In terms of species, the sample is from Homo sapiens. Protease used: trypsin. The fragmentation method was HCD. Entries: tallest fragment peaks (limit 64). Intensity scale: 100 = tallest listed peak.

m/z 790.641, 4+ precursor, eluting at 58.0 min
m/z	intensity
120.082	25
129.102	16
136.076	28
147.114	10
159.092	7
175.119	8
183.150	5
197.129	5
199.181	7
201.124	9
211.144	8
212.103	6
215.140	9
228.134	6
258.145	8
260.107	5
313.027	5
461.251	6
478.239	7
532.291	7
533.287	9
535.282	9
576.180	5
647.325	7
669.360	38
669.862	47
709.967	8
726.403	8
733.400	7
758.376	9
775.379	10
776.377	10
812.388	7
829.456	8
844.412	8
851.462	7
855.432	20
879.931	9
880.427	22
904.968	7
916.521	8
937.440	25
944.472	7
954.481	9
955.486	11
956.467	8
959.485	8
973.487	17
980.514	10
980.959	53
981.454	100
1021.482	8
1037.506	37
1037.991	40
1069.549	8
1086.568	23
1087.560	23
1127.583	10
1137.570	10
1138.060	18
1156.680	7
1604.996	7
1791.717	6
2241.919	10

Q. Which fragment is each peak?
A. 120.082 = b_2-H2O^2; 129.102 = y_1-H2O; 147.114 = y_1; 159.092 = imm(W); 258.145 = y_2-NH3; 461.251 = y_3; 478.239 = b_8-H2O^2; 532.291 = y_4; 535.282 = y_9-H2O^2; 647.325 = y_5; 775.379 = y_6; 776.377 = y_6 13C; 844.412 = y_14^2; 879.931 = y_15^2; 937.440 = y_16^2; 955.486 = b_8-H2O; 956.467 = b_8-NH3; 973.487 = b_8; 980.959 = y_17^2; 981.454 = y_17^2 13C; 1037.506 = y_18^2; 1069.549 = b_9-NH3; 1086.568 = b_9; 1087.560 = y_9; 1137.570 = y_20^2

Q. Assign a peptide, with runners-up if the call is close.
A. KQIEQMQSLISDAEERGEQALQDAWQK
Confidence: confident, 99%